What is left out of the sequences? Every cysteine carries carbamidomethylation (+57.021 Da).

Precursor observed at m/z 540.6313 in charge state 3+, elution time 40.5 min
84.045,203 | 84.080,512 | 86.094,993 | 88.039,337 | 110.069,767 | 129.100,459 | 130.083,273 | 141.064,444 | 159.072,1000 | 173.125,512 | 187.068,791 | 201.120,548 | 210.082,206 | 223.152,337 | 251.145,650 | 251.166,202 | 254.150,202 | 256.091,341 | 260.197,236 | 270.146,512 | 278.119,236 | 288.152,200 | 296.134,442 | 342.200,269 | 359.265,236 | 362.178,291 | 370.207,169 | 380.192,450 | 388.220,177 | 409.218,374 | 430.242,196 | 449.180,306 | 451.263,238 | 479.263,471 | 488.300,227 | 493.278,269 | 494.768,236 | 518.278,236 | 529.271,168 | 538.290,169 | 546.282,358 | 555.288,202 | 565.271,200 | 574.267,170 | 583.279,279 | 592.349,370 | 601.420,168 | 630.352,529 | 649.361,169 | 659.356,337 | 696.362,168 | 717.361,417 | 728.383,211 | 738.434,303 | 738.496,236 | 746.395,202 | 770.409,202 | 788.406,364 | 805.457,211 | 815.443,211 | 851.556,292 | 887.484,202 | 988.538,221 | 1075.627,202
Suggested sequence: DASSIASHIHLEVIK (confidence 0.99)
Theoretical neutral mass: 1618.8679 Da; Explained intensity: 55%; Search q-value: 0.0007; Source protein: Beta sliding clamp (dnaN, O25242); Residues: 25-39
Annotation:
84.045,203 <immonium E-18> | 84.080,512 <immonium K-17> | 86.094,993 <immonium L/I> | 88.039,337 <a1> | 110.069,767 <immonium H> | 129.100,459 <y1-18> | 130.083,273 <y1-17> | 141.064,444 <none> | 159.072,1000 <a2> | 173.125,512 <none> | 187.068,791 <b2> | 201.120,548 <none> | 210.082,206 <none> | 223.152,337 <none> | 251.145,650 <none> | 251.166,202 <none> | 254.150,202 <none> | 256.091,341 <b3-18> | 260.197,236 <y2> | 270.146,512 <internal SSI-18> | 278.119,236 <internal ASH-18> | 288.152,200 <internal SSI> | 296.134,442 <internal ASH> | 342.200,269 <internal LEV> | 359.265,236 <y3> | 362.178,291 <internal HLE-18> | 370.207,169 <none> | 380.192,450 <internal HLE> | 388.220,177 <none> | 409.218,374 <internal IASH> | 430.242,196 <none> | 449.180,306 <none> | 451.263,238 <none> | 479.263,471 <internal HLEV> | 488.300,227 <y4> | 493.278,269 <internal IHLE> | 494.768,236 <none> | 518.278,236 <none> | 529.271,168 <none> | 538.290,169 <y9(2+)> | 546.282,358 <none> | 555.288,202 <none> | 565.271,200 <none> | 574.267,170 <none> | 583.279,279 <none> | 592.349,370 <none> | 601.420,168 <none> | 630.352,529 <y11(2+)> | 649.361,169 <none> | 659.356,337 <none> | 696.362,168 <none> | 717.361,417 <none> | 728.383,211 <b14-18(2+)> | 738.434,303 <y6> | 738.496,236 <none> | 746.395,202 <none> | 770.409,202 <none> | 788.406,364 <none> | 805.457,211 <none> | 815.443,211 <none> | 851.556,292 <y7> | 887.484,202 <none> | 988.538,221 <none> | 1075.627,202 <y9>

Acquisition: Conditions of this sample: organism: Helicobacter pylori. The protease here was trypsin.